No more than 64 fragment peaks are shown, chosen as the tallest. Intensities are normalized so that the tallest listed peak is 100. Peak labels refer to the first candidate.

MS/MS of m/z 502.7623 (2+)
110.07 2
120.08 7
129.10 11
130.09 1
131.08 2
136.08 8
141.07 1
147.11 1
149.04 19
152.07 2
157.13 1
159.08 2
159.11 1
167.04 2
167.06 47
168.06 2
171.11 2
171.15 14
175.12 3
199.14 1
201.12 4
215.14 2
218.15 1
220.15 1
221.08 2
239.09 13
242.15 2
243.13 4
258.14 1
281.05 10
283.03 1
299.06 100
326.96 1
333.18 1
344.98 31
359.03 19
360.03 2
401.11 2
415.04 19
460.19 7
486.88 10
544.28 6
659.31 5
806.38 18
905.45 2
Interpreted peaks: 175.12 (y1 +R), 544.28 (y5), 659.31 (y6 +D), 806.38 (y7 +F), 905.45 (y8 +V), 199.14 (b2 +VV), 171.15 (a2), 120.08 (Imm-F)
Interpretation: VVFDSQGPR, good
Share of listed intensity explained: 14%
Cleavages seen: 5 of 8
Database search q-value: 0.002
Protein match: Aspergillopepsin-1 (pepA, P41748)
Position in protein: 380-388
Termini: one end was not made by the enzyme

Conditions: Digestion protease: trypsin. Instrument of acquisition: Q Exactive.